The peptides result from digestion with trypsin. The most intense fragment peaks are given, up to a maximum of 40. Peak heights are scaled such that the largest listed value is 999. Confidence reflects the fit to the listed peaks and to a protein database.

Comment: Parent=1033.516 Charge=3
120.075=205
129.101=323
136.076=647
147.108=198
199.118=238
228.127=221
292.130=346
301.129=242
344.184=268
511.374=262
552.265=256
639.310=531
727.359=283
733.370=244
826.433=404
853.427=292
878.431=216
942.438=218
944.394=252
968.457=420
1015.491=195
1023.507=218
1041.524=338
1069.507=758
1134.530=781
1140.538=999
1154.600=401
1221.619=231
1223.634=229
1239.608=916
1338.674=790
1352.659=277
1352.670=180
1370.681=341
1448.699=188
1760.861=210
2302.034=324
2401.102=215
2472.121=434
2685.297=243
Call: VLDGLNDVSQLSEYQVVVATDTISFEEK
Assignment confidence: highly likely, 90%
Explained intensity: 58%
Bonds covered: 12 of 27
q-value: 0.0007
Peaks accounted for: 1140.538 = y(10); 1239.608 = y(11); 1338.674 = y(12); 1069.507 = y(9); 136.076 = Imm-Y; 968.457 = y(8); 826.433 = b(8); 1154.600 = b(11); 292.130 = internal YQ; 1370.681 = b(13); 1041.524 = b(10); 129.101 = y(1)-H2O; 853.427 = y(7); 727.359 = b(7); 552.265 = y(4); 1223.634 = b(12)-H2O; 1023.507 = b(10)-H2O; 1760.861 = b(16); 1352.670 = b(13)-H2O